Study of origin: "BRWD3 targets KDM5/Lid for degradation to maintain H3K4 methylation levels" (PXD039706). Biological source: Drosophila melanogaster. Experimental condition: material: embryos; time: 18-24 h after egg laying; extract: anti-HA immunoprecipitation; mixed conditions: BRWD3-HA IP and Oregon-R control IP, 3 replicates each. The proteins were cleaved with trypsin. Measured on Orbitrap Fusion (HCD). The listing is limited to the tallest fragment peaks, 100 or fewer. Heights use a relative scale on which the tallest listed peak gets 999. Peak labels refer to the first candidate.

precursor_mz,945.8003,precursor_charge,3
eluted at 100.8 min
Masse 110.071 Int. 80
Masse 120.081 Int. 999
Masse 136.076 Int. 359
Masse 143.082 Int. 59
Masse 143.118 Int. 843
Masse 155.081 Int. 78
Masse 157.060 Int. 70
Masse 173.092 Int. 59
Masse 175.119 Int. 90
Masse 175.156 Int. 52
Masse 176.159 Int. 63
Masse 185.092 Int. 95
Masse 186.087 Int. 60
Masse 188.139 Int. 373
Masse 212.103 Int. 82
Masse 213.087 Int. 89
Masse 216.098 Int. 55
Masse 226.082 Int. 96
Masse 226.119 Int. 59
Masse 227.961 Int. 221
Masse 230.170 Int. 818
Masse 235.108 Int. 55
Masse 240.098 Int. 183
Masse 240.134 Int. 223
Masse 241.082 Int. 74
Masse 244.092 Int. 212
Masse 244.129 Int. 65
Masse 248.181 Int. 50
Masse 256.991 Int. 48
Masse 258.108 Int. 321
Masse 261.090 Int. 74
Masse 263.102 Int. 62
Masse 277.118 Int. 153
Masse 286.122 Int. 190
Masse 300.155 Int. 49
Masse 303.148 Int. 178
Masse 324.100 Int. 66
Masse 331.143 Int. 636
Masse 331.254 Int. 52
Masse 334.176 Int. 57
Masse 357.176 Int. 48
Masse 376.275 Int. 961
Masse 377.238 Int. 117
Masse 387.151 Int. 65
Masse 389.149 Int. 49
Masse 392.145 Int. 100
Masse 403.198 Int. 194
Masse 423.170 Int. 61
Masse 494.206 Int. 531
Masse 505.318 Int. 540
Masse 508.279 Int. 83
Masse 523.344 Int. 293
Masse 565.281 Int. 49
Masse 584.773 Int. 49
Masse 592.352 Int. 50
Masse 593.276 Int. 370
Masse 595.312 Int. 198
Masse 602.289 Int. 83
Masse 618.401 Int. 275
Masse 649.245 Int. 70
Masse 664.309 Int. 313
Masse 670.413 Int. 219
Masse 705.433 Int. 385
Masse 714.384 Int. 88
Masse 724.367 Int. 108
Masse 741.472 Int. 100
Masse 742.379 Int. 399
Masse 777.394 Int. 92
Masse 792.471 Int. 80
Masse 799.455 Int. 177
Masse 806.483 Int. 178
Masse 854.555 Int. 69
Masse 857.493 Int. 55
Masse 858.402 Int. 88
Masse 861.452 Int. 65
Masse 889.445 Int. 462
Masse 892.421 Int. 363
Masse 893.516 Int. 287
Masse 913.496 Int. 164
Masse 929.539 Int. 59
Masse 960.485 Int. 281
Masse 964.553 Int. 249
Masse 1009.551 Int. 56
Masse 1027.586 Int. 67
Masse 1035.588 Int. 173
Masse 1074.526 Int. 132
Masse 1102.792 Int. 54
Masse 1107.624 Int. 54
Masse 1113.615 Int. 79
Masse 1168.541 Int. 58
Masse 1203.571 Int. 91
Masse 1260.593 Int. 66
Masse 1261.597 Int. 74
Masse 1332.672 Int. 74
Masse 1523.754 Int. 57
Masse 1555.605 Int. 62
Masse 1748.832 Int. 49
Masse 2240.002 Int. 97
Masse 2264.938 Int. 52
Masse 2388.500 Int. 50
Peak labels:
120.08: imm(F)
230.17: cleaved tag
357.18: LNE internal
376.28: y1
377.24: b1
508.28: b2
523.34: y2
595.31: b3
670.41: y3
714.38: a4
724.37: b4-H2O
742.38: b4
799.46: y4
861.45: a5
889.45: b5
913.50: y5
960.49: b6
1009.55: y6-NH3
1074.53: b7
1113.62: y7
1203.57: b8
1260.59: b9
1261.60: b9 13C
Top hit: [+229.1629]-FMSFFANEGNSSSSSLNEFFK[+229.1629]
Match confidence: probable, 90%
Chemical formula: C123[13C]8H189N27[15N]2O39S | Mass error: +5.8 ppm | Intensity explained: 35% | Source protein: Protein cup (cup, Q9VMA3) | Protein positions: 715-735 | Order not shown by the fragments: N10-S14, S15-L16